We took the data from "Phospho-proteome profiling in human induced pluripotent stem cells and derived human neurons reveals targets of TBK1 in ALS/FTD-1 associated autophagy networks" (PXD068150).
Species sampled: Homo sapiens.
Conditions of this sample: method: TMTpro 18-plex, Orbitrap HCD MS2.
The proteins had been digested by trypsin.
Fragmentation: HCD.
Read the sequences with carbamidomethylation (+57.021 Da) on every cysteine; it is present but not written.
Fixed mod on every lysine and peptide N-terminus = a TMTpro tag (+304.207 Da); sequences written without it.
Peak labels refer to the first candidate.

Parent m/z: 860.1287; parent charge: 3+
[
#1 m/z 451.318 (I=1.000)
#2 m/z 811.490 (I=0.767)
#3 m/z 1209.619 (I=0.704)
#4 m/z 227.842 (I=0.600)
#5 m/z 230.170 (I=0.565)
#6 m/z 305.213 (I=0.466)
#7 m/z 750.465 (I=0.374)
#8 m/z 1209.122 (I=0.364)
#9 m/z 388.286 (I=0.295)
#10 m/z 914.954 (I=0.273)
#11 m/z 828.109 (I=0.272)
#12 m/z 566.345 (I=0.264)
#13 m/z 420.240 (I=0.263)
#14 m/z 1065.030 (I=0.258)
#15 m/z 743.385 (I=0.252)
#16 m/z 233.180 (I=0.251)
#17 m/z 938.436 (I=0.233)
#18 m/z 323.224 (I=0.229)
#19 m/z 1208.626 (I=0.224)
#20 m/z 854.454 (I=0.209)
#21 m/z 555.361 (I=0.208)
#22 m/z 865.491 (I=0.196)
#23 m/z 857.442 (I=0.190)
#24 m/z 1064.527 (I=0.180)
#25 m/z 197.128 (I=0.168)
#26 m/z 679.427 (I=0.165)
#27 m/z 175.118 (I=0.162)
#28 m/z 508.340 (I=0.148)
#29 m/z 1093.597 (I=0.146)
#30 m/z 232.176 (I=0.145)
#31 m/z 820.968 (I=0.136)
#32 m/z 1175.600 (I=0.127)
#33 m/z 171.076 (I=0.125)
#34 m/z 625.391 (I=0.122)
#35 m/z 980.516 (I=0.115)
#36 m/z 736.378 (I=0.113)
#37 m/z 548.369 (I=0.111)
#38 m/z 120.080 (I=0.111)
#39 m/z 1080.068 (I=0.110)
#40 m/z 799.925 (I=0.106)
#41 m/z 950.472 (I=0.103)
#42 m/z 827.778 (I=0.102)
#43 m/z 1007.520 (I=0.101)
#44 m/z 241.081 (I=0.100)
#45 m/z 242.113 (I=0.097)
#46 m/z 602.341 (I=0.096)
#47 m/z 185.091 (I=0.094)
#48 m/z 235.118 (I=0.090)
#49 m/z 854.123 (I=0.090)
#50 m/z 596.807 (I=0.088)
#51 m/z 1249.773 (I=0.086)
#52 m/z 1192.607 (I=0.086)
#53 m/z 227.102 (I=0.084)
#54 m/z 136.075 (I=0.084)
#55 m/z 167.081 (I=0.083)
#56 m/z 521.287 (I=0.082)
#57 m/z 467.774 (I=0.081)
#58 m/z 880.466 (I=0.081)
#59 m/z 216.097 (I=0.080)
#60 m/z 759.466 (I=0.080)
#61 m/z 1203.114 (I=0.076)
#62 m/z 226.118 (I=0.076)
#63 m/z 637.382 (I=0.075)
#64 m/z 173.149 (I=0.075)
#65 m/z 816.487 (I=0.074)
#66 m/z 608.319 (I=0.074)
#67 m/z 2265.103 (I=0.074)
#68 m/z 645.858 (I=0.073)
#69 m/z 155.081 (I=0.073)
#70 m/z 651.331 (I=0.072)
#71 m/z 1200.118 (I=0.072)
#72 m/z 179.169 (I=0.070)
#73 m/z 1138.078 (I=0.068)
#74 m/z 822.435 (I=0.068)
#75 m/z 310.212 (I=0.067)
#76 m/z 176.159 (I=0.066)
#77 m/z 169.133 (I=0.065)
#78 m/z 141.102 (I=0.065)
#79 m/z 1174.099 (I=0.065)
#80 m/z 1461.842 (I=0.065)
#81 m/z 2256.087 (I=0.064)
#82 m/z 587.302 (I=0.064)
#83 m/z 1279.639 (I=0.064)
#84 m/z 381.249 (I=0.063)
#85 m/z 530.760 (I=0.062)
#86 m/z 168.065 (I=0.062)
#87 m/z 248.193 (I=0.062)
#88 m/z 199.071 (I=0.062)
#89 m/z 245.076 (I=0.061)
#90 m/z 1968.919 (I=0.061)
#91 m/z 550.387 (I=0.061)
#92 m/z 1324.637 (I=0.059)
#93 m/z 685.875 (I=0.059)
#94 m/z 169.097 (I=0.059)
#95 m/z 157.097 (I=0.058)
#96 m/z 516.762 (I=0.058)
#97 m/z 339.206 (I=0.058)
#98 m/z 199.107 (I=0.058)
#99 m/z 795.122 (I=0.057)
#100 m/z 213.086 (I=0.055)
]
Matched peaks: 451.318 (y1), 305.213 (cleaved tag), 750.465 (y4), 914.954 (b11²⁺), 566.345 (y2), 420.240 (b1), 1065.030 (b14²⁺+i), 743.385 (b8²⁺), 938.436 (b6), 1208.626 (y8), 854.454 (parent-NH3³⁺), 865.491 (y5), 857.442 (b10²⁺), 1064.527 (b14²⁺), 679.427 (y3), 1093.597 (y7), 820.968 (y9²⁺), 980.516 (y6), 736.378 (b4), 1080.068 (y14²⁺), 799.925 (b9²⁺), 950.472 (b12²⁺), 854.123 (parent-H2O³⁺), 521.287 (b2), 608.319 (b3), 685.875 (b7²⁺)
What it could be:
1) DTSQSDKDLDDALDK	firm, 99%
Formula: C90[13C]21H183N21[15N]6O41 | Precursor mass error: +2.0 ppm | Organism: Homo sapiens | Measured neutral mass: 2577.364 Da